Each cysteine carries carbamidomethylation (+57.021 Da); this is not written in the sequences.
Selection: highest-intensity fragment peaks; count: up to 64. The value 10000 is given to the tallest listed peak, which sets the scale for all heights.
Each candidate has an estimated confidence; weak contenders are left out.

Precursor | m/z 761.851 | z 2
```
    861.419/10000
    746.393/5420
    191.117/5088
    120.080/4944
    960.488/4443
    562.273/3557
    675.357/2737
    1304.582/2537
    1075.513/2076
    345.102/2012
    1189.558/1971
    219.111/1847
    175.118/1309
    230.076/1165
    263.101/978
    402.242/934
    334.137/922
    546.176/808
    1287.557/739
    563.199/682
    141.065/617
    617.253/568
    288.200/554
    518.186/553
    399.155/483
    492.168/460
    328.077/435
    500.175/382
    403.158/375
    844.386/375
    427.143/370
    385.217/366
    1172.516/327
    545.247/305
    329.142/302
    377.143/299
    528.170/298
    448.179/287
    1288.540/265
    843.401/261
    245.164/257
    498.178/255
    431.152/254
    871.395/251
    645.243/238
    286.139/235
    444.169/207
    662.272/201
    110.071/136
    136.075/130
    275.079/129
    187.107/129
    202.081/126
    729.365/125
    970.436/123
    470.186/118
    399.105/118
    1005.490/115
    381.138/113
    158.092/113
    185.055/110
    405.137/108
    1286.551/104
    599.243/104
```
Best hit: AFDNDVDALCNLR, probability 0.99
Modifications: only the fixed ones; Matched intensity: 89%; Bond coverage: 11 of 12; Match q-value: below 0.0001; Source protein: Propionyl-CoA carboxylase beta chain, mitochondrial (Pccb, Q99MN9); Residues: 262-274; Observed mass: 1521.687 Da; Order taken from the database: A1-F2
Fragment ions: 120.080 is immonium F; 158.092 is y1-NH3; 175.118 is y1; 191.117 is a2; 202.081 is DN-CO internal; 219.111 is b2; 230.076 is DN internal; 263.101 is FD internal; 275.079 is CN internal; 286.139 is VDA internal; 288.200 is y2; 329.142 is NDV internal; 334.137 is b3; 345.102 is DND internal; 377.143 is FDN internal; 385.217 is y3-NH3; 402.242 is y3; 431.152 is b4-NH3; 444.169 is DNDV internal; 448.179 is b4; 492.168 is FDND internal; 545.247 is y4-NH3; 546.176 is b5-NH3; 562.273 is y4; 645.243 is b6-NH3; 662.272 is b6; 675.357 is y5; 729.365 is y6-NH3; 746.393 is y6; 843.401 is y7-H2O; 844.386 is y7-NH3; 861.419 is y7; 960.488 is y8; 1075.513 is y9; 1189.558 is y10; 1287.557 is y11-NH3; 1304.582 is y11

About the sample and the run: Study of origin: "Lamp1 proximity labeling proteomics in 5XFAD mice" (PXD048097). The specimen is from Mus musculus. Conditions of this sample: treatment: proximity labeling with Lamp1 bait. Enzymatic digestion was performed using trypsin. Fragmentation was carried out by HCD, with Q Exactive as the instrument.